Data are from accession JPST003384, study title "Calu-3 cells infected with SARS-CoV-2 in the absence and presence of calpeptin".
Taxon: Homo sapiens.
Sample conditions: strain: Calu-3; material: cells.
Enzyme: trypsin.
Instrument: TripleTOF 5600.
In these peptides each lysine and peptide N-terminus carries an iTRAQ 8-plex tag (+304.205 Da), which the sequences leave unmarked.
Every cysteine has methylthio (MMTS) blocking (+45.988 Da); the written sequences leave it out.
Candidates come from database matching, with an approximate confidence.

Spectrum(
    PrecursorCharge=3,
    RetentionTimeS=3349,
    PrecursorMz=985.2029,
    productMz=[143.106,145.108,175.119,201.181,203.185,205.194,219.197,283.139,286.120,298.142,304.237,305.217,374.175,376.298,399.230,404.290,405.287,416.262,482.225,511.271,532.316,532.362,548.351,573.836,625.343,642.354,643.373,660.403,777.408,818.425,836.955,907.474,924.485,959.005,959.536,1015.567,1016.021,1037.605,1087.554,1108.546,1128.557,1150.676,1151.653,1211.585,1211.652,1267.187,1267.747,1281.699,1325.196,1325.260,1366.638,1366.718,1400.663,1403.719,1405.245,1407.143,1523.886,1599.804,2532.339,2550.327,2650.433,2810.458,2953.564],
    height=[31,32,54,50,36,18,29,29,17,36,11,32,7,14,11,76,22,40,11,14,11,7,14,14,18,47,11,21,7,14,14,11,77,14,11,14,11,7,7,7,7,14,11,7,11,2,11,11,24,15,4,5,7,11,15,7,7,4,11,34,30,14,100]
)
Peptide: VQQELSRPGMLEMLLPGQPEAVAR (confidence 90%)
Molecular formula: C121[13C]7H217N36[15N]O38S2
Matched intensity: 38%
Bond coverage: 10 of 23
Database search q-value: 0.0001
Observed mass: 2952.587 Da
Order taken from the database: E4-E12, P16-Q18, P19-E20, A21-A23
Assignments: 175.12 (y(1)) | 416.26 (y(4)) | 642.35 (y(6)) | 924.49 (y(9)) | 1150.68 (y(11)) | 1281.70 (y(12)) | 1211.65 (y(22)++) | 2550.33 (y(23)) | 660.40 (b(3)) | 836.96 (b(12)++) | 959.01 (b(14)++) | 1015.57 (b(15)++) | 399.23 (y(4)-NH3) | 907.47 (y(9)-NH3) | 2532.34 (y(23)-H2O) | 643.37 (b(3)-NH3) | 283.14 (int. PGQ) | 286.12 (int. PGM) | 298.14 (int. PEA) | 374.18 (int. MLE)